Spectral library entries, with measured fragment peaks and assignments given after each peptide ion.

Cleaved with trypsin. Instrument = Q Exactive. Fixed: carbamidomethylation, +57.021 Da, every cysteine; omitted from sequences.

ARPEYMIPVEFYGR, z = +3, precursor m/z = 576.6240
BEGIN PEAKS
120.081 | 0.28 = imm F
129.102 | 0.11
136.076 | 0.29 = imm Y
147.113 | 0.06
158.093 | 0.07 = y1-NH3
159.092 | 0.08
166.087 | 0.06
169.097 | 0.03
169.134 | 0.73 = int(PV-CO)
175.119 | 0.19 = y1
183.149 | 0.02
197.129 | 0.25 = int(PV)
201.123 | 0.02
211.119 | 0.11 = b2-NH3
215.114 | 0.03 = y2-NH3
227.103 | 0.08 = int(PE)
228.146 | 0.10 = b2
232.141 | 0.03 = y2
235.108 | 0.06
277.118 | 0.03 = int(EF)
304.342 | 0.08
326.171 | 0.16 = int(PVE)
378.177 | 0.07 = y3-NH3
390.166 | 0.03 = int(PEY)
395.204 | 0.08 = y3
454.241 | 0.17 = b4
473.239 | 0.06 = int(PVEF)
542.273 | 0.37 = y4
589.309 | 0.03 = a5
617.305 | 0.46 = b5
653.305 | 0.08 = y5-H2O
667.342 | 0.03
671.315 | 0.63 = y5
720.351 | 0.44 = a6
748.345 | 1.00 = b6
770.383 | 0.32 = y6
833.435 | 0.36 = a7
850.409 | 0.03 = y7-NH3
861.429 | 0.30 = b7
867.437 | 0.96 = y7
END PEAKS
Confidence in the match: 0.99

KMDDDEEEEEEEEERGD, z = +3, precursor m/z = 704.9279
BEGIN PEAKS
147.113 | 0.07
148.571 | 0.08
152.057 | 0.16
157.061 | 0.11
164.777 | 0.08
191.066 | 0.11 = y2
195.077 | 0.08
202.082 | 0.52
213.087 | 0.07
241.082 | 1.00
244.166 | 0.10
259.093 | 0.56
275.074 | 0.07
347.168 | 0.16 = y3
370.125 | 0.11
375.170 | 0.07 = b3
476.210 | 0.36 = y4
477.129 | 0.07 = int(MDDD)
515.122 | 0.08
544.381 | 0.07
605.228 | 0.10 = b5
605.253 | 0.50 = y5
716.254 | 0.08 = b6-H2O
734.263 | 0.12 = b6
734.296 | 0.42 = y6
845.329 | 0.08 = y7-H2O
863.301 | 0.09 = b7
863.339 | 0.31 = y7
992.348 | 0.11 = b8
1055.485 | 0.07
1058.236 | 0.08
1121.394 | 0.07 = b9
1145.342 | 0.07
1159.499 | 0.07
1186.899 | 0.07
1251.434 | 0.08
1276.690 | 0.07
1458.990 | 0.07
1556.067 | 0.08
1585.293 | 0.08
END PEAKS
Confidence in the match: 0.99

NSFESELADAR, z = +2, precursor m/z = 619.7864
BEGIN PEAKS
86.097 | 0.47 = imm L/I
87.056 | 0.10 = a1
88.040 | 0.09 = imm D
102.055 | 0.10 = imm E
110.072 | 0.26
115.050 | 0.04
120.081 | 1.00 = imm F
129.066 | 0.09
129.102 | 0.17
129.404 | 0.04
130.086 | 0.05
136.076 | 0.27
143.081 | 0.04
147.113 | 0.13
157.061 | 0.11
159.113 | 0.05
174.087 | 0.28 = a2
175.119 | 0.14 = y1
202.082 | 0.32 = b2
203.906 | 0.04
203.912 | 0.41
203.922 | 0.11
203.926 | 0.10
203.930 | 0.04
207.113 | 0.11 = int(SF-CO)
235.108 | 0.06 = int(SF)
246.156 | 0.71 = y2
249.123 | 0.05
258.145 | 0.09
304.129 | 0.04
304.330 | 0.12
349.150 | 0.06 = b3
361.182 | 0.04 = y3
432.220 | 0.05 = y4
545.304 | 0.14 = y5
674.344 | 0.06 = y6
761.378 | 0.39 = y7
872.409 | 0.05 = y8-H2O
890.421 | 0.28 = y8
1037.487 | 0.12 = y9
END PEAKS
Confidence in the match: 0.99